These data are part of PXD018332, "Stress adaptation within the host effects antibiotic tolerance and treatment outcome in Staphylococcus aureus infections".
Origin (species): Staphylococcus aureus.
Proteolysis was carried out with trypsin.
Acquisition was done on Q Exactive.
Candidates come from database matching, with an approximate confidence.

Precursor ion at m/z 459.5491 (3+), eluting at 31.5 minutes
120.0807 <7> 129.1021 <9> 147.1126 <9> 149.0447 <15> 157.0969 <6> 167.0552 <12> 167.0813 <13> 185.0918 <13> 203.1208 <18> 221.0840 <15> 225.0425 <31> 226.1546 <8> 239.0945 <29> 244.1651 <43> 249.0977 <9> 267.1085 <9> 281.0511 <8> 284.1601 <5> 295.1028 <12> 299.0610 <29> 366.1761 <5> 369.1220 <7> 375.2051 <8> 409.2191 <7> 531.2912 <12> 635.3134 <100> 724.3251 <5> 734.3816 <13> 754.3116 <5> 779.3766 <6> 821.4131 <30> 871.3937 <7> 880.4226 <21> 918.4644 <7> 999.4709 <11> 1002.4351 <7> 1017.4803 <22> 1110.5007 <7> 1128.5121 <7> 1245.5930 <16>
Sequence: MVEHTEQFMPK
How sure: 99%
Other candidates: none close
Matched intensity: 32%; Species: Staphylococcus aureus; Observed mass: 1375.625 Da; Residues whose order the peaks leave open: V2-E3, E6-F8
Assigned peaks:
120.0807	F immonium
129.1021	y1-H2O+
147.1126	y1+
203.1208	a2+
226.1546	y2-H2O+
244.1651	y2+
366.1761	internal VEH
375.2051	y3+
779.3766	y6+
880.4226	y7+
999.4709	y8-H2O+
1002.4351	b8+
1017.4803	y8+
1128.5121	y9-H2O+
1245.5930	y10+